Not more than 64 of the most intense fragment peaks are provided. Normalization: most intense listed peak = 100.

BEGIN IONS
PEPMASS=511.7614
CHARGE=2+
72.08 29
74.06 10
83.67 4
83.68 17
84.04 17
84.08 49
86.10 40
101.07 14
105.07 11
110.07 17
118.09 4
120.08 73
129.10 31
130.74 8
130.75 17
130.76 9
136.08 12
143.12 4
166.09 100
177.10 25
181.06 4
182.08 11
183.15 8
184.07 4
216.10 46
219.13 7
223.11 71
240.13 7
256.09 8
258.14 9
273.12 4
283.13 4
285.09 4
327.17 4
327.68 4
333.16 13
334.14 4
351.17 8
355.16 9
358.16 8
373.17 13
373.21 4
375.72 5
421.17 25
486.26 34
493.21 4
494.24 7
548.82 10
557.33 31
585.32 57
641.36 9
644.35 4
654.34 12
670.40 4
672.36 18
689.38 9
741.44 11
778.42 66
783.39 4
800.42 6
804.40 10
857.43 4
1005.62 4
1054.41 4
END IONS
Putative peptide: KEDLVSQGF [high, 99%]
Modified residues: none; Elemental formula: C45H71N11O16; Theoretical neutral mass: 1021.5080 Da; Precursor error: +0.2 ppm; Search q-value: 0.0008; From protein: Ubiquitin thioesterase OTUB1 (OTUB1, Q96FW1); Position in protein: 122-130; Organism: Homo sapiens; Residues the ladder does not order: K1-E2
Peak identities: 166.09 (y1), 223.11 (y2), 351.17 (y3), 258.14 (b2), 373.17 (b3), 486.26 (b4), 585.32 (b5), 672.36 (b6), 800.42 (b7), 857.43 (b8), 333.16 (y3-H2O), 334.14 (y3-NH3), 421.17 (y4-NH3), 240.13 (b2-H2O), 355.16 (b3-H2O), 654.34 (b6-H2O), 327.68 (b6-H2O(2+)), 783.39 (b7-NH3), 557.33 (a5), 216.10 (int. SQ), 273.12 (int. SQG), 358.16 (int. EDL), 72.08 (immonium V), 84.04 (immonium E-H2O), 84.08 (immonium K-NH3), 86.10 (immonium L/I), 101.07 (immonium Q), 120.08 (immonium F)

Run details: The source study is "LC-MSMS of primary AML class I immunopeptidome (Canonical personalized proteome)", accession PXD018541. Sampled organism(s): Homo sapiens. The sample: material: leukemic blasts; clinical group: acute myeloid leukemia; extract: MHC class I peptides. The experiment did not involve protease digestion of the sample. MS instrument: Q Exactive HF.